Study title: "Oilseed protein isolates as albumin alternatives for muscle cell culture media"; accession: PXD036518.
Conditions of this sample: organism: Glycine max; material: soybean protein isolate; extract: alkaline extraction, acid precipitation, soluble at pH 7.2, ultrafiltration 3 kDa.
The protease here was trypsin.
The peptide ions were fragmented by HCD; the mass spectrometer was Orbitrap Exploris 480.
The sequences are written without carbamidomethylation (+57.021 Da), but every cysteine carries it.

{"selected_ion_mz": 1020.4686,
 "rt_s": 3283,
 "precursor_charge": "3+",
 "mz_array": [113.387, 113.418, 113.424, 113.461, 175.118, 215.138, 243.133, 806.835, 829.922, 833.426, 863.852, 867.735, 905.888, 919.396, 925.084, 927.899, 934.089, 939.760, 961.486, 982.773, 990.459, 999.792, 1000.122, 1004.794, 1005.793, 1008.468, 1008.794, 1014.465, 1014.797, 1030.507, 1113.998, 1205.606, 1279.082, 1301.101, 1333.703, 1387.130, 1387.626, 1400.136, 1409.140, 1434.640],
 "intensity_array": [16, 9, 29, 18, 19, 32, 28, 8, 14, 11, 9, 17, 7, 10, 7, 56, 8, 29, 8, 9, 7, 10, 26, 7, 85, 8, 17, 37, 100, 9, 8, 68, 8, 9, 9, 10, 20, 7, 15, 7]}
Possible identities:
1) IESEGGFIETWNPNNKPFQCAGVALSR and a calcium ion in place of two protons (+37.947 Da), position not fixed by the fragments	low
Neutral mass: 3058.384 Da
Annotated peaks: y1 175.118, a2 215.138, b2 243.133, y15(2+) 829.922, y8 833.426, b16(2+) 927.899, y25(3+) 939.760, y9 961.486, y26(3+) 982.773, parent-H2O(3+) 1014.465, parent-NH3(3+) 1014.797, y18(2+) 1030.507, b19(2+) 1113.998, y11 1205.606, y23(2+) 1301.101, y12 1333.703, y25-H2O(2+) 1400.136, y25(2+) 1409.140, b26-NH3(2+) 1434.640